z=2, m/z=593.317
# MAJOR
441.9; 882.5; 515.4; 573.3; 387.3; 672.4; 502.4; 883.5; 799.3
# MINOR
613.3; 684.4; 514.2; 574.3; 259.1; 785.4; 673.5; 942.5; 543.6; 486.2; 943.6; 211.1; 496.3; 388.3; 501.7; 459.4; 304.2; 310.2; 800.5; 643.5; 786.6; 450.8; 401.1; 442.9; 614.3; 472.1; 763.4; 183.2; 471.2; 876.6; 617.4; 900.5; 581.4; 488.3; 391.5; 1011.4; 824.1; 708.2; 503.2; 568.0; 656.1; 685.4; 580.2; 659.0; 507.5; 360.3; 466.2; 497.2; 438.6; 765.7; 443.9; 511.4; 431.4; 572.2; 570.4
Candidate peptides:
1. VGFPIVADPDR (prob. 99%)
Molecular formula: C54H84N14O16
Calculated mass: 1184.6190 Da
Intensity explained: 83%
Backbone bonds with an ion: 7 of 10
Source protein: 1-Cys peroxiredoxin B (Os07g0638400, P0C5D1)
Location: 94-104
Observed mass: 1184.619 Da
Assignments: y3 = 387.3 | y4 = 502.4 | y5 = 573.3 | y6 = 672.4 | y7 = 785.4 | y8 = 882.5 | y8++ = 441.9 | y9++ = 515.4 | b3 = 304.2 | b4 = 401.1 | b5 = 514.2 | b6 = 613.3 | b7 = 684.4 | b8 = 799.3 | b5-H2O = 496.3 | a5 = 486.2 | y3 13C = 388.3 | b5-H2O 13C = 497.2 | y4 13C = 503.2 | y5 13C = 574.3 | b6 13C = 614.3 | y6 13C = 673.5 | b7 13C = 685.4 | b8 13C = 800.5 | y8 13C = 883.5

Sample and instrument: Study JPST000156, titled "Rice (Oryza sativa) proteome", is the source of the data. Sample from Oryza sativa. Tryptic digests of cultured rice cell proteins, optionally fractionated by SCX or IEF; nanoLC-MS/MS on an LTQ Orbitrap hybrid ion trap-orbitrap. Protease used: trypsin. Spectra from LTQ Orbitrap. Low-resolution MS/MS; allow 0.5 m/z on fragment masses.